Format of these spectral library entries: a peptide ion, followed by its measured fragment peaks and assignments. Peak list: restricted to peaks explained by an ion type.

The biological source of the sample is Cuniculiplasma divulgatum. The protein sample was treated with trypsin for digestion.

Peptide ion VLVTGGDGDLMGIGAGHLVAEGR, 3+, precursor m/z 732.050
1) m/z 185.162: 6 (a2)
2) m/z 213.157: 11 (b2)
3) m/z 232.137: 1 (y2)
4) m/z 312.225: 4 (b3)
5) m/z 395.263: 1 (b4-H2O)
6) m/z 413.272: 3 (b4)
7) m/z 432.218: 2 (y4)
8) m/z 531.288: 2 (y5)
9) m/z 644.370: 2 (y6)
10) m/z 726.048: 1 (p-H2O+++)
11) m/z 838.456: 3 (y8)
12) m/z 966.516: 14 (y10)
13) m/z 1079.602: 2 (y11)
14) m/z 1136.622: 14 (y12)
15) m/z 1228.642: 100 (b13)
16) m/z 1267.663: 9 (y13)
17) m/z 1380.743: 3 (y14)
18) m/z 1552.796: 4 (y16)
19) m/z 1724.848: 6 (y18)
20) m/z 1781.870: 24 (y19)
21) m/z 2194.141: 85 (p)
Posterior probability: 99%